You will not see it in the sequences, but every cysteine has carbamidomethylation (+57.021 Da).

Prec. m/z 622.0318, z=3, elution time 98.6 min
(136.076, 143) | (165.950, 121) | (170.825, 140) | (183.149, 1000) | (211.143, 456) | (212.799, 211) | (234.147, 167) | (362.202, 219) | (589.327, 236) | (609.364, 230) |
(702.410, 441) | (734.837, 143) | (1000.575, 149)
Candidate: LPIGEVITEPLLVQGASK
Posterior probability: 90%
Mods: none
Chemical formula: C85H146N20O26
Matched intensity: 75%
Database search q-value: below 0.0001
Residues whose order the peaks leave open: L1-P2, I3-V6, I7-L11, V13-Q14, G15-A16, S17-K18
Ions assigned:
183.149: a2
211.143: b2
234.147: y2
362.202: y4
589.327: y6
609.364: b6
702.410: y7

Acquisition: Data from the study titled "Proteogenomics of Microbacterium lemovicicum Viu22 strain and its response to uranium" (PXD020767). Taxon: Microbacterium sp. LEw-1055. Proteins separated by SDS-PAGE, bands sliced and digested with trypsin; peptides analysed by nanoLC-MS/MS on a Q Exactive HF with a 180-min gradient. The digest was prepared with trypsin. Data acquired on Q Exactive HF.